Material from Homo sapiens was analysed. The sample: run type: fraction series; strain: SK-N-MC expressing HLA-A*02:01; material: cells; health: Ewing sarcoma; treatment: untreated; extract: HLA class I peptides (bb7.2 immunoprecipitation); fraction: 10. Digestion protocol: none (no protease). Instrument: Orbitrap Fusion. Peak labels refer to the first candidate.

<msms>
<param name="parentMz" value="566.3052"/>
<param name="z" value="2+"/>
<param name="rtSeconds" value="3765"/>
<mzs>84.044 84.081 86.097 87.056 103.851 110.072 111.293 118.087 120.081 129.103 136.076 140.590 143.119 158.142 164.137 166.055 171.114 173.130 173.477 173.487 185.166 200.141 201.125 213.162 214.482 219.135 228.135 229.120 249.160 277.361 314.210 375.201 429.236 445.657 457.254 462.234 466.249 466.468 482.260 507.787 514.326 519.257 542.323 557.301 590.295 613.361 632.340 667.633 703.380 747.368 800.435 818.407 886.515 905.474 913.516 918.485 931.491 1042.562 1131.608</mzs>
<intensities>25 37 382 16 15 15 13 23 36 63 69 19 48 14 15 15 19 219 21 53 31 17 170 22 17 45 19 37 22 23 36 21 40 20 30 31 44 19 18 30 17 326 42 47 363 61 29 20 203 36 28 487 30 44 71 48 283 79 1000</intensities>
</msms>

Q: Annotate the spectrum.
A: 375.201 y(3), 462.234 y(4), 519.257 y(5), 590.295 y(6), 703.380 y(7), 818.407 y(8), 931.491 y(9), 466.249 y(9)^2+, 201.125 b(2), 314.210 b(3), 429.236 b(4), 542.323 b(5), 613.361 b(6), 1042.562 b(10), 173.130 a(2), 514.326 a(5), 557.301 prec-H2O^2+, 1131.608 prec, 229.120 int(ID), 84.044 Imm-E-H2O, 86.097 Imm-L/I

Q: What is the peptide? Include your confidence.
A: SLIDLAGSERA
Probability correct: 98%
Also possible: none close

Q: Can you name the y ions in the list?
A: y3, y4, y5, y6, y7, y8 and y9.

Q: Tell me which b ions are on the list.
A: b2, b3, b4, b5, b6 and b10.